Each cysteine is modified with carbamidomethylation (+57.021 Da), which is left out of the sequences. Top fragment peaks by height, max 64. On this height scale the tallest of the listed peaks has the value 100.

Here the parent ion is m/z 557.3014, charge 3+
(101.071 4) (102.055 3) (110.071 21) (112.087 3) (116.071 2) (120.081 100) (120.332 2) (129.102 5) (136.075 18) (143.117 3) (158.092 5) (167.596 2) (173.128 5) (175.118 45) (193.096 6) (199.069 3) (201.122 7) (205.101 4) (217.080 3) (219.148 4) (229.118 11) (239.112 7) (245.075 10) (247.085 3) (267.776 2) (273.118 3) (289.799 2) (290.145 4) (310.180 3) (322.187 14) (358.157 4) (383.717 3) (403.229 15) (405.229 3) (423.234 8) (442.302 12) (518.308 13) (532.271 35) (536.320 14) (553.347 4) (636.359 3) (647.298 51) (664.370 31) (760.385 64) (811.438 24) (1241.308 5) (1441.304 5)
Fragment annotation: 175.118 [y1 +R], 290.145 [y2 +D], 403.229 [y3 +L], 532.271 [y4 +E], 647.298 [y5 +D], 760.385 [y6 +L], 322.187 [b3 +AIH], 423.234 [b4 +T], 536.320 [b5 +L], 664.370 [b6 +Q], 811.438 [b7 +F], 158.092 [y1-NH3], 273.118 [y2-NH3], 518.308 [b5-H2O], 201.122 [internal LD-CO], 217.080 [internal DE-CO], 229.118 [internal LD], 239.112 [internal HT], 245.075 [internal DE], 358.157 [internal LDE], 101.071 [imm(Q)], 102.055 [imm(E)], 110.071 [imm(H)], 112.087 [imm(R-NH3)], 120.081 [imm(F)]
Peptide matches:
- AIHTLQFVLDELDR	near certain, 99%
Mods: none
Elemental formula: C75H120N20O23
Cleavages seen: 11 of 13
Precursor neutral mass: 1668.882 Da

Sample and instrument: Sample conditions: material: cell pellet. Proteolysis was carried out with trypsin. Recorded on Q Exactive.